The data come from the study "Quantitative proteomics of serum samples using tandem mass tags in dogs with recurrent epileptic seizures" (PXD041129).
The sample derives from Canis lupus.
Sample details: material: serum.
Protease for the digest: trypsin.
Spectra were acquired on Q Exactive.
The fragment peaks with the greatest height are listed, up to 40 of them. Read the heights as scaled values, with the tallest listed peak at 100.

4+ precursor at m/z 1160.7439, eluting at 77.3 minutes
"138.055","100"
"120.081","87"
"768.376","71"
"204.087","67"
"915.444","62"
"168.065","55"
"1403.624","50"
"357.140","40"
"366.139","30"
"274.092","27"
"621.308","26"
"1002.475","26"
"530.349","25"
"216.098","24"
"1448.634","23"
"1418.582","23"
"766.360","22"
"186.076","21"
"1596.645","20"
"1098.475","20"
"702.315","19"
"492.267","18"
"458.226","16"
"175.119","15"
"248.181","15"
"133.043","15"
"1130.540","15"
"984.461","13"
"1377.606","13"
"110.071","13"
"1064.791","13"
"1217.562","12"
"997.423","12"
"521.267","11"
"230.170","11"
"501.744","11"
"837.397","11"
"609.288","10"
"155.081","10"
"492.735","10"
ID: [TMT6plex]-FDEFFSQSC[Carbamidomethyl]APGSDPNSNLC[Carbamidomethyl]ALC[Carbamidomethyl]SGGSDPAHTC[Carbamidomethyl]APNNHER
Estimated confidence: 90%
Molecular formula: C188[13C]4H284N57[15N]O69S4; Error: -0.4 ppm; Backbone bonds with an ion: 15 of 39; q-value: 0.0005; Neutral mass: 4638.946 Da
Annotation: 110.071 immonium H | 120.081 immonium F | 133.043 immonium C(cam) | 155.081 internal PG | 175.119 y1+ | 216.098 internal SQ | 230.170 tag ion | 357.140 internal PGSD | 492.267 b2+ | 621.308 b3+ | 702.315 y12++ | 766.360 y6+ | 768.376 b4+ | 837.397 y7+ | 915.444 b5+ | 984.461 b6-H2O+ | 997.423 y8+ | 1002.475 b6+ | 1064.791 y30+++ | 1098.475 y9+ | 1130.540 b7+ | 1217.562 b8+ | 1377.606 b9+ | 1403.624 y12+ | 1448.634 b10+